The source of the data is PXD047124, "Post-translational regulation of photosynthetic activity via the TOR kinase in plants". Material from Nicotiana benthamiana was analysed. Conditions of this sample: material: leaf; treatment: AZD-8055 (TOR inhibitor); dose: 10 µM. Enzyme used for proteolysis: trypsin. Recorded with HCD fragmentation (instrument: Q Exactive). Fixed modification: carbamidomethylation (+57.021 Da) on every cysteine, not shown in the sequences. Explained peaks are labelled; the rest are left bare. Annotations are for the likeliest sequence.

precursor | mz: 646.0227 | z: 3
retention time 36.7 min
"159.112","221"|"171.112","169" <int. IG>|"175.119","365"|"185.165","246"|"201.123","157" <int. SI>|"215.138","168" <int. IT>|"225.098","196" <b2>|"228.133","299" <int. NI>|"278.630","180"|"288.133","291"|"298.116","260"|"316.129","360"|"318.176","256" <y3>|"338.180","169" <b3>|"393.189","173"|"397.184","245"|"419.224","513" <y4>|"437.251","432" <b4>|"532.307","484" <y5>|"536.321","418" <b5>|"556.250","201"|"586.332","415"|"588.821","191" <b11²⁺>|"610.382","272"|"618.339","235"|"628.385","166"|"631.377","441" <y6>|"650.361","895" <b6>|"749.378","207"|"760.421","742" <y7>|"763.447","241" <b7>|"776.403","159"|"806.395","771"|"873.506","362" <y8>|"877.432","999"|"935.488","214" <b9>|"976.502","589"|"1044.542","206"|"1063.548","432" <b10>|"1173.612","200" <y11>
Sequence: HSIVVNIGDQLEVITNGK [tentative]; or HSIVVNLGDQLEVITNGK [tentative]
The I/L forms fit the peaks equally well.
Neutral mass: 1935.046 Da